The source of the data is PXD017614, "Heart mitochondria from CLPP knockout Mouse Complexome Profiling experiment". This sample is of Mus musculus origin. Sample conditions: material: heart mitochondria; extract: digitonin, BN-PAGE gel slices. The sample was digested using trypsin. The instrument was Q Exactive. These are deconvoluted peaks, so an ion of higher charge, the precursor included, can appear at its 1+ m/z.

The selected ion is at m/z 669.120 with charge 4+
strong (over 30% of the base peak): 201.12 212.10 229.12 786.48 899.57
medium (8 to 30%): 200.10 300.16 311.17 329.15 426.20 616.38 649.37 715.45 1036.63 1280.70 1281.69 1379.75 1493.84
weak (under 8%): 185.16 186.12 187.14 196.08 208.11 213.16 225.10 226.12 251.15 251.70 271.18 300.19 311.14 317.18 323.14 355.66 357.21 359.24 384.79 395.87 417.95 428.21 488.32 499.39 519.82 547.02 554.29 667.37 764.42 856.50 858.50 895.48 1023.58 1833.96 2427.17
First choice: SLVEAQPNVDKLVEDHLAVQSLIR
Confidence in the match: 0.90
Not ruled out: none
Modified residues: none; Elemental formula: C117H197N33O38; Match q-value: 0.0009; Source protein: 2-oxoglutarate dehydrogenase complex component E1 (Ogdh, Q60597); Organism: Mus musculus; Cleavage: one end was not made by the enzyme; Order not fixed by the main ion series: S1-L2, E4-Q6, P7-L12, E14-D15, S21-R24
Fragment assignments:
200.10	internal AQ
201.12	b2
212.10	internal PN
226.12	internal QP
229.12	internal VE
251.15	internal HL
271.18	y2-NH3
300.16	internal VEA
300.19	b3
311.14	internal EAQ-H2O
311.17	internal PNV
329.15	internal EAQ
357.21	internal DKL
426.20	internal EAQP
428.21	internal VEAQ
488.32	y4
554.29	internal PNVDK
616.38	y5
715.45	y6
786.48	y7
899.57	y8
1023.58	y18(2+)
1036.63	y9
1280.70	y11
1379.75	y12